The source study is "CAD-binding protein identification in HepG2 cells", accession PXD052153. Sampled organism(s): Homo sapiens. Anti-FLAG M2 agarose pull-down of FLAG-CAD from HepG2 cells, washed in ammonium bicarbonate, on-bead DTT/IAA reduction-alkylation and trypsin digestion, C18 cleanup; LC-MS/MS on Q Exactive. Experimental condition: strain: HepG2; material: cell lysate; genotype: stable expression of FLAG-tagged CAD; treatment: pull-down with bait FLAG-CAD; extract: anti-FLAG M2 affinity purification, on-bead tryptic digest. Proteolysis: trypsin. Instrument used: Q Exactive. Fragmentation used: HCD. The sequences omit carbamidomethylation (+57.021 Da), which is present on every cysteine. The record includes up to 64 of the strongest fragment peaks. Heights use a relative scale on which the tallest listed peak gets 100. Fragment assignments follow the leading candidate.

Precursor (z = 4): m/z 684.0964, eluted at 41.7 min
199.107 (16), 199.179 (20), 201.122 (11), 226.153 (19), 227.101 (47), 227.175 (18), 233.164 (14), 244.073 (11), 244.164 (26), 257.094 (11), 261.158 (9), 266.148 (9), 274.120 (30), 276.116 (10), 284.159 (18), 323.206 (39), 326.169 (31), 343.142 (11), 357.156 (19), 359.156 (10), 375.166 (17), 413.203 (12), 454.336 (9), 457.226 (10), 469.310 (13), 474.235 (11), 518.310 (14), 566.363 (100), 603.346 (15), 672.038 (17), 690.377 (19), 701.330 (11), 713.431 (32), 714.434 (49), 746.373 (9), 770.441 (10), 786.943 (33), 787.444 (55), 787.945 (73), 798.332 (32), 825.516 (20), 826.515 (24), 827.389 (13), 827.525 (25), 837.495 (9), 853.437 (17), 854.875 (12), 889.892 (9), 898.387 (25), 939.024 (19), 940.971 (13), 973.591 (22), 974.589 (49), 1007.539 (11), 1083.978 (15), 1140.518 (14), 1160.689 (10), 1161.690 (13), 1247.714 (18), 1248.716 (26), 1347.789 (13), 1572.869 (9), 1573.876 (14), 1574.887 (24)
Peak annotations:
m/z 454.34: b4
m/z 603.35: y6
m/z 690.38: y7
m/z 798.33: y15^2
m/z 825.52: b9
m/z 853.44: y8
m/z 854.88: y16^2
m/z 898.39: y17^2
m/z 940.97: b19^2
m/z 1083.98: y22^2
m/z 1140.52: y23^2
Suggested sequence: KVLILGSGGLSIGQAGEFDYSGSQAIK plus a calcium ion in place of two protons (+37.947 Da), site not determined
Posterior probability: 40%
Other candidates: something else (60%)
Neutral mass: 2732.356 Da